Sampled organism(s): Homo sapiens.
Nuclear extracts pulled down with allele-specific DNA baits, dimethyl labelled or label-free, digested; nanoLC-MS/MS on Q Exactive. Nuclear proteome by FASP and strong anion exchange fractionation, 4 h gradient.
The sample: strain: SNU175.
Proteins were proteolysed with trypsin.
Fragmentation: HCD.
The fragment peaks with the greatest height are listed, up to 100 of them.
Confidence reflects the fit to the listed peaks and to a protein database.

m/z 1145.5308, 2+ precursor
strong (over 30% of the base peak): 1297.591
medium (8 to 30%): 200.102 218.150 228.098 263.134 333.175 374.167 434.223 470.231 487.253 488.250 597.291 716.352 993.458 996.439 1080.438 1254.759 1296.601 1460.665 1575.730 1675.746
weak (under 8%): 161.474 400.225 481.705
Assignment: SSAQLQTNYPSSDNSLYTN[Deamidated]AK (99%)
PTMs: deamidation on N19 | Chemical formula: C96H148N26O39 | Calculated mass: 2289.0397 Da | Explained intensity: 74% | Protein: Protein max (MAX, P61244) | Taxon: Homo sapiens | Order not fixed by the main ion series: S1-Q4, P10-L16, A20-K21
Identified fragments: y12 1297.591, y2 218.150, b4 374.167, y15 1675.746, y3 333.175, y5 597.291, y13 1460.665, b5 487.253, b9 993.458, b3-18 228.098, internal-AQ 200.102, b7 716.352, y4 434.223, b5-17 470.231